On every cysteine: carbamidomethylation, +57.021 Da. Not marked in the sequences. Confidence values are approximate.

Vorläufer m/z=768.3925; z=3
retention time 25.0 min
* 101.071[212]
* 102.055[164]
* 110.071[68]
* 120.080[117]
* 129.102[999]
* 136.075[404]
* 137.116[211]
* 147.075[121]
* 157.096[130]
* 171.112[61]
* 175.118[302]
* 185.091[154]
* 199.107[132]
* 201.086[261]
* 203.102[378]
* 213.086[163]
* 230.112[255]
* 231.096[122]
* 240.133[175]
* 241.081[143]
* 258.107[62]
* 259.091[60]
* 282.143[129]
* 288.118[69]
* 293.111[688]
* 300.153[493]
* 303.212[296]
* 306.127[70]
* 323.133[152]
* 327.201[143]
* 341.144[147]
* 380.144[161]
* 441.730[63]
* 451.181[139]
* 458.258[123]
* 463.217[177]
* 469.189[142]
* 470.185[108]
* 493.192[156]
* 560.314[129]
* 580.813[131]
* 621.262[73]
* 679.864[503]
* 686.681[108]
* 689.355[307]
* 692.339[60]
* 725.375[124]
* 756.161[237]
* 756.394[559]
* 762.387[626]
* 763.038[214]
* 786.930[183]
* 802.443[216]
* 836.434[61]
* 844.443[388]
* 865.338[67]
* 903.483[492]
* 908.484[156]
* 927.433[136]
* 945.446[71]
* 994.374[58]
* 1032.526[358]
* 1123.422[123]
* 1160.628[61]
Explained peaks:
- y_1, 175.118
- y_2, 303.212
- y_4, 560.314
- y_5, 689.355
- y_6, 802.443
- y_7, 903.483
- y_8, 1032.526
- y_9, 1160.628
- y_9^2, 580.813
- y_11^2, 679.864
- y_13^2, 786.930
- y_14^2, 844.443
- y_15^2, 908.484
- y_18^3, 725.375
- b_2, 231.096
- b_8, 945.446
- b_2-H2O, 213.086
- b_3-H2O, 341.144
- b_4-H2O, 470.185
- b_8-H2O, 927.433
- b_12-NH3^2, 692.339
- a_1, 102.055
- a_2, 203.102
- precursor-H2O^3, 762.387
- PT-CO internal, 171.112
- PT internal, 199.107
- TQ internal, 230.112
- QE internal, 258.107
- PTK internal, 327.201
- KN(deam)TL internal, 458.258
- imm. Q, 101.071
Suggested sequence: ETQEKN(deam)TLPTKETIEQEKR
Estimated confidence: almost certain
PTMs: deamidation on N6 | Chemical formula: C96H163N27O38 | Theoretical neutral mass: 2302.1652 Da | Precursor error: -4.1 ppm | Measured neutral mass: 2302.156 Da

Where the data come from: Taxonomy: Homo sapiens. Experimental condition: material: cell lysate; method: SILAC, Q Exactive; silac pair: MCF-10A vs MCF-7. Peptide fragmentation: HCD.